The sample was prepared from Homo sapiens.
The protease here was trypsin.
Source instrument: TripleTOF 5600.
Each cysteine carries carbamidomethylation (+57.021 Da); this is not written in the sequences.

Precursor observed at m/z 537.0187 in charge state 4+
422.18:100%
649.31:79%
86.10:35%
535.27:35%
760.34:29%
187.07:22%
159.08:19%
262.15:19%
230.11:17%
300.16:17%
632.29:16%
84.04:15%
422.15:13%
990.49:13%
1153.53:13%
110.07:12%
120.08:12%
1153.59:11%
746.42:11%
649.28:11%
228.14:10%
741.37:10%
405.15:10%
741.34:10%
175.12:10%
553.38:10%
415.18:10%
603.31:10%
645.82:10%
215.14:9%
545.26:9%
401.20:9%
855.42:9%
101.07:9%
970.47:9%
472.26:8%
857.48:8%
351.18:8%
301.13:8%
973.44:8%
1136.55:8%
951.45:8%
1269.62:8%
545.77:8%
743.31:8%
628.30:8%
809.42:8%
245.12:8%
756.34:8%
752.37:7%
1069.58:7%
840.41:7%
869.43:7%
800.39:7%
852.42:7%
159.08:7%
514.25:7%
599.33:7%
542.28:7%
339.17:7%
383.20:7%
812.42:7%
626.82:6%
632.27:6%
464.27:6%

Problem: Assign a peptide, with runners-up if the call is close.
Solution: DALTQINVHYGGVQNLCSR (0.99)

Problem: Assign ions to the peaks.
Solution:
175.12 y_1 +R
262.15 y_2 +S
422.18 y_3 +C
535.27 y_4 +L
649.31 y_5 +N
990.49 y_9
1153.53 y_10 +Y
752.37 y_13++ +NVH
187.07 b_2 +DA
300.16 b_3 +L
401.20 b_4 +T
1269.62 b_12
245.12 y_2-NH3
405.15 y_3-NH3
632.29 y_5-NH3
760.34 y_6-NH3
973.44 y_9-NH3
800.39 y_14-NH3++
159.08 a_2
230.11 internal-TQ
351.18 internal-NVH
84.04 imm. Q-NH3
86.10 imm. L/I
101.07 imm. Q
110.07 imm. H

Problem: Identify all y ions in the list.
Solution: y1, y2, y3, y4, y5, y9, y10 and y13.

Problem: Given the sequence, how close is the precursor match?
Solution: The calculated m/z comes out at 537.0181, for an error of +1.1 ppm.

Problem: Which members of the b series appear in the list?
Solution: b2, b3, b4 and b12.

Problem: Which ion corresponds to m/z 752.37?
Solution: Assignment for m/z 752.37: y_13++, i.e. the last 13 residues (NVHYGGVQNLCSR), charge 2+.